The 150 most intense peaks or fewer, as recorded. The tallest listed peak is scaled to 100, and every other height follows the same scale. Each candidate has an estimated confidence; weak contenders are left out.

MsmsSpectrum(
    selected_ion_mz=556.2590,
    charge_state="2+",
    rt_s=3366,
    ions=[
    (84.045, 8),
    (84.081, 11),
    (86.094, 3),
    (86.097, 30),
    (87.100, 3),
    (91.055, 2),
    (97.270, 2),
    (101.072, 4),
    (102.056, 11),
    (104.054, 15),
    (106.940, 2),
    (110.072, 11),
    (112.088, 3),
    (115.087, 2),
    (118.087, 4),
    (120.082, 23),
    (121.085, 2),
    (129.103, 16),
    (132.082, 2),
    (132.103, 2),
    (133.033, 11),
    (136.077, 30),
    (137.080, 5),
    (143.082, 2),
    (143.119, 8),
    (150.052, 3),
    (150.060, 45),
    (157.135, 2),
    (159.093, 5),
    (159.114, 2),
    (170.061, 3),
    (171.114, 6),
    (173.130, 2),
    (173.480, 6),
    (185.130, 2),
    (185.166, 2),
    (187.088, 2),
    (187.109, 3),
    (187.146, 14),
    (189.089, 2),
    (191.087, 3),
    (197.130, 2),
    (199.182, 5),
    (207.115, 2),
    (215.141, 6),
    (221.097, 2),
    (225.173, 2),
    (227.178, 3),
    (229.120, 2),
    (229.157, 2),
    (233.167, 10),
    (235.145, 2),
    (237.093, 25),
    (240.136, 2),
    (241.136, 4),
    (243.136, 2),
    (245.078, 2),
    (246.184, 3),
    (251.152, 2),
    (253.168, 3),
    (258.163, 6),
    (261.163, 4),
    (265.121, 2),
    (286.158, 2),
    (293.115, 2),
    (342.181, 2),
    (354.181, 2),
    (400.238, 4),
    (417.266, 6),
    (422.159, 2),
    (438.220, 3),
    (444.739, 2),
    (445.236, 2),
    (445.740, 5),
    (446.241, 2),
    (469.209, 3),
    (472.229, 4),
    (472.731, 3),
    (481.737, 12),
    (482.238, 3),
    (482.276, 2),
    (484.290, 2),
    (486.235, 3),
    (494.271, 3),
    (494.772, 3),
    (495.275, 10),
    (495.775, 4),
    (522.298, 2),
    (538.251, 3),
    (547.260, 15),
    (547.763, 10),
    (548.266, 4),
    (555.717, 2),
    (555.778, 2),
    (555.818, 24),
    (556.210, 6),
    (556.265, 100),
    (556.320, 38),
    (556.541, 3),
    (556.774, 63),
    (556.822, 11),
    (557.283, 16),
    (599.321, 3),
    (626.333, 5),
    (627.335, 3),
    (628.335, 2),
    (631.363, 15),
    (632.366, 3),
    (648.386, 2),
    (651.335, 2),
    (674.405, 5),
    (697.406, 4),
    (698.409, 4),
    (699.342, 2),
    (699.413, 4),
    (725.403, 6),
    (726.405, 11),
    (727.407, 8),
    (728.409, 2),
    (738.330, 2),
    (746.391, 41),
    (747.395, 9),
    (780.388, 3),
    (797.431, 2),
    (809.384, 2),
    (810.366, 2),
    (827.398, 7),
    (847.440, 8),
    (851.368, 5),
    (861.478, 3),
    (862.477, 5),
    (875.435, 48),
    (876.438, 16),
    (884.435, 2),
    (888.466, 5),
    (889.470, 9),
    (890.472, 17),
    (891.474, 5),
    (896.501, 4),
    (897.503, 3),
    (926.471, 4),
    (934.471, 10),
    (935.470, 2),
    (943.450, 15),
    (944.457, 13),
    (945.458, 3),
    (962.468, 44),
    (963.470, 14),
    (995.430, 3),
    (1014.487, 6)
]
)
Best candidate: FLRVDDESM
Probability: 99%
Calculated monoisotopic mass: 1110.5016 Da; Precursor error: +1.7 ppm; Share of listed intensity explained: 47%; Bonds covered: 6 of 8; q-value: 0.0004; Protein match: Pre-mRNA-processing-splicing factor 8 (PRPF8, Q6P2Q9); Precursor neutral mass: 1110.503 Da; Order not shown by the fragments: F1-L2, V4-D5
Peaks accounted for:
y1 +M	150.060
y2 +S	237.093
y7	851.368
b2 +FL	261.163
b3 +R	417.266
b5 +VD	631.363
b6 +D	746.391
b7 +E	875.435
b7++	438.220
b8 +S	962.468
b8++	481.737
b3-NH3	400.238
a2	233.167
a7	847.440
a8	934.471
precursor-H2O++	547.260
precursor++	556.265
DE internal	245.078
LRVD internal	484.290
RVDD internal	486.235
immonium E-H2O	84.045
immonium L/I	86.097
immonium E	102.056
immonium M	104.054
immonium R-NH3	112.088
immonium F	120.082
immonium L/I M+1	87.100
immonium F M+1	121.085
b8++ M+1	482.238
precursor-H2O++ M+1	547.763
precursor-H2O++ M+2	548.266
b5 M+1	632.366
b6 M+1	747.395
b7 M+1	876.438
a8 M+1	935.470
b8 M+1	963.470

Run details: Sampled organism(s): Homo sapiens. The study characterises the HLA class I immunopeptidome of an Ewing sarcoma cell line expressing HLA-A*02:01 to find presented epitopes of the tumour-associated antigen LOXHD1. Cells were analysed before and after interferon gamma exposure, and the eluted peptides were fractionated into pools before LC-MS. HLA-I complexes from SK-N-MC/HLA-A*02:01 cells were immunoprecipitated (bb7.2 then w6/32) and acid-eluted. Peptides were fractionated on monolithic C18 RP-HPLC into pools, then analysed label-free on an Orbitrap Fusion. These peptides were analyzed without prior protease digestion. Note that the data were acquired on Orbitrap Fusion with HCD fragmentation.